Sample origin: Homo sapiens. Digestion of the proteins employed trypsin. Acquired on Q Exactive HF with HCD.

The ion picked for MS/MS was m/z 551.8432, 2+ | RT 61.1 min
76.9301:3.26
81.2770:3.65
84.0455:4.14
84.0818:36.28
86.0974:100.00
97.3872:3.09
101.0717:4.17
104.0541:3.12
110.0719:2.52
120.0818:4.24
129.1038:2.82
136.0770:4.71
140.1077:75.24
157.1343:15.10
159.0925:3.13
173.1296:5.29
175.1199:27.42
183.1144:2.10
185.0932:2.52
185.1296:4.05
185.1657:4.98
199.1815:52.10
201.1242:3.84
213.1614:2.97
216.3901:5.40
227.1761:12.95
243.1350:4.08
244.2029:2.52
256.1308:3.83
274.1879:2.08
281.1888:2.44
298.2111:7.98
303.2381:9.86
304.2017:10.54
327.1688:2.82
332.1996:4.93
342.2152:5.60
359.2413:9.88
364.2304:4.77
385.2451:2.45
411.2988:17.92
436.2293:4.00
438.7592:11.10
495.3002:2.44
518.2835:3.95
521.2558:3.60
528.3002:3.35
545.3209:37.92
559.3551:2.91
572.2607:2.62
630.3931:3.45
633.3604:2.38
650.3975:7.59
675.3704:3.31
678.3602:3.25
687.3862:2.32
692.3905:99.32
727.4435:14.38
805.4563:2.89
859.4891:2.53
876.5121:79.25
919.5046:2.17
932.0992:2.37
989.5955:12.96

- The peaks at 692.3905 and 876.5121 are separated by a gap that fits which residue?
  Gap of 184.1216 observed, consistent with residue mass 184.1212 for lysine (K) with propionylation.

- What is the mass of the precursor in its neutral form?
  Taking the proton mass 1.00728 off the m/z and then multiplying by 2 gives 1101.672 Da.

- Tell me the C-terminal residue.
  Arginine, i.e. R.

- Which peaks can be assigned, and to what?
  y1 +R 175.1199
y2 +K[Propionyl] 359.2413
y3 +W 545.3209
y4 +F 692.3905
y5 +K[Propionyl] 876.5121
y5²⁺ 438.7592
y6 +L 989.5955
y6²⁺ 495.3002
b2 +LL 227.1761
b3 +K[Propionyl] 411.2988
y2-NH3 342.2152
y3-NH3 528.3002
y4-NH3 675.3704
y5-NH3 859.4891
a2 199.1815
int(LK[Propionyl]) 298.2111
int(K[Propionyl]F-CO) 304.2017
int(K[Propionyl]F) 332.1996
imm. L/I 86.0974
imm. F 120.0818
imm. W 159.0925

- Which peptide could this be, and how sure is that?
  LLK[Propionyl]FWK[Propionyl]R
Assignment confidence: 0.90

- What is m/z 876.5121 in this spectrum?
  m/z 876.5121 is due to y5, that is, the last 5 residues (KFWKR), charge 1+.